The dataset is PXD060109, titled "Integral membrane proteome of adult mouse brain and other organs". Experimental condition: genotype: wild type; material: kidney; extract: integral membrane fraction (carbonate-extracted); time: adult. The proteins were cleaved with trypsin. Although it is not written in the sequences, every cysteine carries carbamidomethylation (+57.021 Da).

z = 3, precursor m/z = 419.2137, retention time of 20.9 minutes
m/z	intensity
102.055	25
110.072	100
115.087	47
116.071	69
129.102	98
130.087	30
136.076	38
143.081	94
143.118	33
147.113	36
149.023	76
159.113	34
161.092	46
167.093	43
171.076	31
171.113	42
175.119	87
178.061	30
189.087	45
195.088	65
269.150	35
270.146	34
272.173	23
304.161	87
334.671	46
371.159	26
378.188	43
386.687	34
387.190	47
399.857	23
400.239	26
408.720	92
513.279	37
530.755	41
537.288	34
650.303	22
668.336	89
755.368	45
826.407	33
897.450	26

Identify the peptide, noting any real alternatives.
STVAAASPSHEAK (0.99)

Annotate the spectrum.
147.113 = y1, 668.336 = y6, 334.671 = y6++, 755.368 = y7, 378.188 = y7++, 826.407 = y8, 897.450 = y9, 189.087 = b2, 129.102 = y1-H2O, 130.087 = y1-NH3, 171.076 = b2-H2O, 270.146 = b3-H2O, 161.092 = a2, 102.055 = Imm-E, 110.072 = Imm-H

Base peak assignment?
The m/z 110.072 peak is Imm-H, meaning the immonium ion of histidine.